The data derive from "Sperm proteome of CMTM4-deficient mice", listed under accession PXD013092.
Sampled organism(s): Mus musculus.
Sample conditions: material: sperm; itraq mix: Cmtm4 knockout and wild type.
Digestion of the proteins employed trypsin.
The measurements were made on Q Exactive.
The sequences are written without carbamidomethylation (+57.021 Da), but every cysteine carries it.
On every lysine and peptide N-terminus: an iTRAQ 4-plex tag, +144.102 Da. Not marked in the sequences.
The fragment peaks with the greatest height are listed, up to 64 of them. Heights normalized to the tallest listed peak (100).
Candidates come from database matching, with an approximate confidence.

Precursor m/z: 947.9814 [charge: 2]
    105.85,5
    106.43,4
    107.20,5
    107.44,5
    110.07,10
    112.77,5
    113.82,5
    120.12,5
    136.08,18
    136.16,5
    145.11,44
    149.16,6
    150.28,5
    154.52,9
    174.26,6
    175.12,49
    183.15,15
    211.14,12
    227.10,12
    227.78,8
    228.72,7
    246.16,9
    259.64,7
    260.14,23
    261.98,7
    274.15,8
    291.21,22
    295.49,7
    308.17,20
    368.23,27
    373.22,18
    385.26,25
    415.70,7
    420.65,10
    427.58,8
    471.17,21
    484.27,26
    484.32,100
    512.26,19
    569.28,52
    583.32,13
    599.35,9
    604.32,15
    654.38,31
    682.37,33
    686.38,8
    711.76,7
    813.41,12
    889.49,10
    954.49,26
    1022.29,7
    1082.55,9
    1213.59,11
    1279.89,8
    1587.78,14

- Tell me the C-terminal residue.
  R, that is, arginine.

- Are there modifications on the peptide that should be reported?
  Nope.

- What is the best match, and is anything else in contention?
  YGFGLMQPEEDVPIR
Probability correct: 0.99
Lower-ranked matches: none in contention

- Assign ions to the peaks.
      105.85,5 [n/a]
    106.43,4 [n/a]
    107.20,5 [n/a]
    107.44,5 [n/a]
    110.07,10 [n/a]
    112.77,5 [n/a]
    113.82,5 [n/a]
    120.12,5 [n/a]
    136.08,18 [imm. Y]
    136.16,5 [n/a]
    145.11,44 [tag ion]
    149.16,6 [n/a]
    150.28,5 [n/a]
    154.52,9 [n/a]
    174.26,6 [n/a]
    175.12,49 [y(1)]
    183.15,15 [int(PI-CO)]
    211.14,12 [int(PI)]
    227.10,12 [int(PE)]
    227.78,8 [n/a]
    228.72,7 [n/a]
    246.16,9 [n/a]
    259.64,7 [n/a]
    260.14,23 [n/a]
    261.98,7 [n/a]
    274.15,8 [n/a]
    291.21,22 [n/a]
    295.49,7 [n/a]
    308.17,20 [b(1)]
    368.23,27 [y(3)-NH3]
    373.22,18 [n/a]
    385.26,25 [y(3)]
    415.70,7 [n/a]
    420.65,10 [n/a]
    427.58,8 [n/a]
    471.17,21 [int(PEED)]
    484.27,26 [a(3)]
    484.32,100 [y(4)]
    512.26,19 [b(3)]
    569.28,52 [b(4)]
    583.32,13 [n/a]
    599.35,9 [y(5)]
    604.32,15 [n/a]
    654.38,31 [a(5)]
    682.37,33 [b(5)]
    686.38,8 [n/a]
    711.76,7 [n/a]
    813.41,12 [b(6)]
    889.49,10 [n/a]
    954.49,26 [y(8)]
    1022.29,7 [n/a]
    1082.55,9 [y(9)]
    1213.59,11 [y(10)]
    1279.89,8 [n/a]
    1587.78,14 [y(14)]

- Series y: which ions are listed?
  y1, y3, y4, y5, y8, y9, y10 and y14.

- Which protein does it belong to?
  Prostacyclin synthase (Ptgis, O35074), residues 482 to 496.

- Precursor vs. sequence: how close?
  By calculation the m/z is 947.9781, which means an error of +3.5 ppm.

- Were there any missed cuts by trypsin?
  There are none.